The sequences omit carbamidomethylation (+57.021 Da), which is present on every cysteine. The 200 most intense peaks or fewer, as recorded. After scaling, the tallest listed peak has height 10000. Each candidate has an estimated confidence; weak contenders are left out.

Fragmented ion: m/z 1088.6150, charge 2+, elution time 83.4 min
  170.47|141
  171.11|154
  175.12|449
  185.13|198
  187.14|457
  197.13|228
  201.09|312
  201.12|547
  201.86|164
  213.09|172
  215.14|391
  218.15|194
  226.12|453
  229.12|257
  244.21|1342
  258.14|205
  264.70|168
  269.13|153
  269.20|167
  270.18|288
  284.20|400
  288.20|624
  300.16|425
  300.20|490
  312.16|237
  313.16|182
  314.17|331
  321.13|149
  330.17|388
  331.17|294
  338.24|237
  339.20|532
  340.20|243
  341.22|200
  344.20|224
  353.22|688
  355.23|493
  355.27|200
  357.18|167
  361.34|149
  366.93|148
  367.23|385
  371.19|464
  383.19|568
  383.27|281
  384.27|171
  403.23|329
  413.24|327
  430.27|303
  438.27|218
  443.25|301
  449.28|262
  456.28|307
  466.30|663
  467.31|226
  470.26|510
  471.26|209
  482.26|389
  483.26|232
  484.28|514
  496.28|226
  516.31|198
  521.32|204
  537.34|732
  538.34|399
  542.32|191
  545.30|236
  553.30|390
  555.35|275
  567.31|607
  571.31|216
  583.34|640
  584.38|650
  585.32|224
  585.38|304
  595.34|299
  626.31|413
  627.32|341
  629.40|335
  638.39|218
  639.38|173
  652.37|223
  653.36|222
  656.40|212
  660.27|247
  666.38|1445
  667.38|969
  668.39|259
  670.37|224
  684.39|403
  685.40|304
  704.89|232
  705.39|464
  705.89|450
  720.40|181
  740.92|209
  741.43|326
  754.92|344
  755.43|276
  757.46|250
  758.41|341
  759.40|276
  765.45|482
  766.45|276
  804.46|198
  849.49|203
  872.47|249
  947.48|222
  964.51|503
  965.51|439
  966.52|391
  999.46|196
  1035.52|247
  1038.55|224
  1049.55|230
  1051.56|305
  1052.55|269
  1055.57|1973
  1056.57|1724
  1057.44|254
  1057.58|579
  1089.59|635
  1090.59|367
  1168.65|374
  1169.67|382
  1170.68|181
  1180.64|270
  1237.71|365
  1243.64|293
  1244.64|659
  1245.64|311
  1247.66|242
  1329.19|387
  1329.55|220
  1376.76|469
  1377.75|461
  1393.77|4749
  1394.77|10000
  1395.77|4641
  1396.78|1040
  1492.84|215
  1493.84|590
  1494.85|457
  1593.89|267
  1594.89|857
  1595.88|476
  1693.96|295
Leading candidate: GLIAEVTVPQLPSLNVDSPVK [0.99]
Chemical formula: C98H166N24O31 | Calculated mass: 2175.2151 Da | Intensity explained: 30% | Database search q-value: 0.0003 | Taxon: Entamoeba histolytica | Neutral mass: 2175.215 Da
Fragment annotation: 430.27 (y4); 545.30 (y5); 758.41 (y7); 1055.57 (y10); 1168.65 (y11); 1393.77 (y13); 1492.84 (y14); 1593.89 (y15); 171.11 (b2); 284.20 (b3); 355.23 (b4); 484.28 (b5); 583.34 (b6); 684.39 (b7); 413.24 (y4-NH3); 1038.55 (y10-NH3); 666.38 (b7-H2O); 765.45 (b8-H2O); 456.28 (a5); 555.35 (a6); 656.40 (a7); 300.16 (int. AEV); 314.17 (int. IAE); 339.20 (int. PQL); 438.27 (int. VPQL); 626.31 (int. PSLNVD); 340.20 (int. PQL isotope); 627.32 (int. PSLNVD isotope); 667.38 (b7-H2O isotope); 668.39 (b7-H2O 2nd isotope); 685.40 (b7 isotope); 759.40 (y7 isotope); 766.45 (b8-H2O isotope); 1056.57 (y10 isotope); 1057.58 (y10 2nd isotope); 1169.67 (y11 isotope); 1170.68 (y11 2nd isotope)
Another precursor seems to contribute: TLDIVIKDPQIDGVVVVLTPQAM(+15.99)TDPVAVAK (3+), giving 215.14 (b2); 218.15 (y2); 330.17 (b3); 443.25 (b4); 542.32 (b5); 584.38 (y6); 947.48 (y9); 1243.64 (y12)

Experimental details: Organism(s): Entamoeba histolytica HM-1:IMSS. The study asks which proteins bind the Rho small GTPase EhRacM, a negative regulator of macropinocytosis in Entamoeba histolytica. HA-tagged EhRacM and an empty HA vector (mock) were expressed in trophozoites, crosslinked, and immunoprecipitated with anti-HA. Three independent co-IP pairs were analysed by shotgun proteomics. Sample conditions: strain: HM-1:IMSS; material: trophozoites; genotype: HA-EhRacM overexpression; treatment: DSP crosslinking; medium: BIS medium; extract: anti-HA co-immunoprecipitation eluate. Protease for the digest: trypsin. Acquired on Orbitrap Fusion Lumos.